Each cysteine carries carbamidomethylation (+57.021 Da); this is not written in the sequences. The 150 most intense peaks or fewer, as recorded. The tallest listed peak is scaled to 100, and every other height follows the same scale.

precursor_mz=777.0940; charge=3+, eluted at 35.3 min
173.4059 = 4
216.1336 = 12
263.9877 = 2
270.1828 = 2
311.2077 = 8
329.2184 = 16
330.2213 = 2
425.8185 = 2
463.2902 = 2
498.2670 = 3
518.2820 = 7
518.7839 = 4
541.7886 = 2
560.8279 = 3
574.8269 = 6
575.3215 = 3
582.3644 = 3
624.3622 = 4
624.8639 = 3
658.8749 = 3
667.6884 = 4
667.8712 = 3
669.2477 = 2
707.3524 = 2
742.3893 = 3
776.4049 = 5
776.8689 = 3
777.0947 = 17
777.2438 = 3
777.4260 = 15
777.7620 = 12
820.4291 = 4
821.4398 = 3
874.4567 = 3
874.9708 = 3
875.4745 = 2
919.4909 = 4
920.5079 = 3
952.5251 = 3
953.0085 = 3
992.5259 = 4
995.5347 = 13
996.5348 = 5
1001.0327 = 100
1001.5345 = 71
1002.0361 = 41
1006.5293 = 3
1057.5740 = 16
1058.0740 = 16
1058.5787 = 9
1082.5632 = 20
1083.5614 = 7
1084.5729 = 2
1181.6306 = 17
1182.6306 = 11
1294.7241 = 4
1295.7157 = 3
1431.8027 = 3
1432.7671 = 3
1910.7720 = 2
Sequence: SKLPGVSTQHIVSPGVYQLYR
Match probability: 0.90
Mods: none
Precursor mass error: +0.5 ppm
Matched intensity: 87%
Cleavages seen: 9 of 20
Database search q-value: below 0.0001
Fragment matches: y18++ (1001.0327) | y18++ isotope (1001.5345) | y18++ 2nd isotope (1002.0361) | y9+ (1082.5632) | prec+++ (777.0947) | y10+ (1181.6306) | y19++ isotope (1058.0740) | b3+ (329.2184) | y19++ (1057.5740) | prec+++ isotope (777.4260) | y8+ (995.5347) | prec+++ 2nd isotope (777.7620) | b2+ (216.1336) | y10+ isotope (1182.6306) | y19++ 2nd isotope (1058.5787) | b3-H2O+ (311.2077) | b10++ (518.2820) | y9+ isotope (1083.5614) | b11++ (574.8269) | y8+ isotope (996.5348) | b10++ isotope (518.7839) | y18-NH3++ (992.5259) | b12++ (624.3622) | y11+ (1294.7241) | y18+++ (667.6884) | b13++ (667.8712) | b14+ (1431.8027) | y8++ (498.2670) | y5+ (742.3893) | b6+ (582.3644) | y15++ (874.4567) | b12++ isotope (624.8639) | b13-H2O++ (658.8749) | y9++ (541.7886) | b3+ isotope (330.2213) | y9+ 2nd isotope (1084.5729)

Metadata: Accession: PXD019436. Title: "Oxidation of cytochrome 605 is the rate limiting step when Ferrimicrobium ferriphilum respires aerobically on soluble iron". Material from Ferrimicrobium acidiphilum DSM 19497 was analysed. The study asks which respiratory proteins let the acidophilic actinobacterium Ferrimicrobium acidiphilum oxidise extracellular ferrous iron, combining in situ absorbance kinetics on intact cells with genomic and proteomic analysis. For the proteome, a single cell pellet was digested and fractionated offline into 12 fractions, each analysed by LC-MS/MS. Conditions of this sample: strain: DSM 19497; material: cells. The digesting enzyme was trypsin. The measurements used Orbitrap Fusion as the mass spectrometer and HCD for fragmentation.